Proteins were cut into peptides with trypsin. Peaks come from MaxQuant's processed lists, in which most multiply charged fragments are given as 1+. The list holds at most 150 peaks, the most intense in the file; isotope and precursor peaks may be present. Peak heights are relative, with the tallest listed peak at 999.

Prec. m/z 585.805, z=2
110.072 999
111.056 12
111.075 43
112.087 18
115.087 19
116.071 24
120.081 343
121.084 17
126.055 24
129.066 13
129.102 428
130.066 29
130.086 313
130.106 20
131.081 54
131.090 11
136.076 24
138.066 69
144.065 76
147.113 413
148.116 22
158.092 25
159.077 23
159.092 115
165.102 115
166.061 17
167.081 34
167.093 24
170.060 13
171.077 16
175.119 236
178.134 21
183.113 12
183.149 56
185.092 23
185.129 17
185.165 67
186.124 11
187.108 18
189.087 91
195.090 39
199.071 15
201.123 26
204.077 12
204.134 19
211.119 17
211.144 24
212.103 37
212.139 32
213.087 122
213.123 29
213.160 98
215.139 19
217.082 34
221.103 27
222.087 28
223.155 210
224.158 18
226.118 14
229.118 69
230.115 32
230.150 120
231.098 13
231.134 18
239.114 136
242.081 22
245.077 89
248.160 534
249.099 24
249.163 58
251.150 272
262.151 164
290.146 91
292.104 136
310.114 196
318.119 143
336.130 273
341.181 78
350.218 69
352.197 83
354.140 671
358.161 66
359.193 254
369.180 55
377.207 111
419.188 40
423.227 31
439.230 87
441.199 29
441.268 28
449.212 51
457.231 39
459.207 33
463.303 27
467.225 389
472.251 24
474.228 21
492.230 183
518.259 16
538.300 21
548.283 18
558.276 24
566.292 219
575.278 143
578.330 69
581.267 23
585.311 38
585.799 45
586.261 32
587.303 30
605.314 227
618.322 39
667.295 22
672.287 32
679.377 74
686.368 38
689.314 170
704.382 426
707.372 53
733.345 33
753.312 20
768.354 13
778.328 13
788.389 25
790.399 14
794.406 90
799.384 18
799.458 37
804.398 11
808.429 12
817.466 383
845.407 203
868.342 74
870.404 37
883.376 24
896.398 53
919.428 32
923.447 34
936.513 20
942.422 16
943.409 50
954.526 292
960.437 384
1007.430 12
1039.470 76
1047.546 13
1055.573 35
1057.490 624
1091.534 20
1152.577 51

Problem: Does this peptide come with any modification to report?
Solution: No, none to report.

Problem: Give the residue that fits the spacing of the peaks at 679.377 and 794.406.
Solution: Gap of 115.029 observed, consistent with residue mass 115.027 for aspartate (D).

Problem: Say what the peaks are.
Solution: 147.113 (y1); 248.160 (y2); 377.207 (y3); 492.230 (y4); 605.314 (y5); 704.382 (y6); 817.466 (y7); 954.526 (y8); 1055.573 (y9); 217.082 (b2); 354.140 (b3); 467.225 (b4); 566.292 (b5); 679.377 (b6); 794.406 (b7); 923.447 (b8); 129.102 (y1-H2O); 130.086 (y1-NH3); 230.150 (y2-H2O); 231.134 (y2-NH3); 359.193 (y3-H2O); 686.368 (y6-H2O); 799.458 (y7-H2O); 936.513 (y8-H2O); 199.071 (b2-H2O); 336.130 (b3-H2O); 449.212 (b4-H2O); 548.283 (b5-H2O); 189.087 (a2); 439.230 (a4); 538.300 (a5); 185.165 (int(LV-CO)); 201.123 (int(LD-CO)); 211.119 (int(TH-CO)); 213.087 (int(ET-H2O)); 213.160 (int(LV)); 221.103 (int(TH-H2O)); 223.155 (int(HL-CO)); 229.118 (int(LD)); 231.098 (int(ET)); 239.114 (int(TH)); 245.077 (int(DE)); 251.150 (int(HL)); 350.218 (int(HLV)); 352.197 (int(THL)); 358.161 (int(LDE)); 441.268 (int(LVLD)); 457.231 (int(VLDE)); 459.207 (int(LDET)); 463.303 (int(HLVL)); 110.072 (immonium H); 111.075 (immonium H isotope); 130.106 (y1-H2O isotope); 131.090 (y1-NH3 isotope); 148.116 (y1 isotope); 224.158 (int(HL-CO) isotope); 249.163 (y2 isotope)

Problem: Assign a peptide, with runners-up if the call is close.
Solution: DTHLVLDETK, probability 0.99

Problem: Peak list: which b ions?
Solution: b2, b3, b4, b5, b6, b7 and b8.

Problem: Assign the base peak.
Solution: The m/z 110.072 peak is immonium H, meaning the immonium ion of histidine.

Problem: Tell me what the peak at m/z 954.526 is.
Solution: That peak, m/z 954.526, is y8: the last 8 residues (HLVLDETK), charge 1+.

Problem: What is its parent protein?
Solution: Mini-chromosome maintenance complex-binding protein (SFRICE_000891, A0A2H1V9Y4, Spodoptera frugiperda), residues 416 to 425; it is shared, with other genes numbering 2.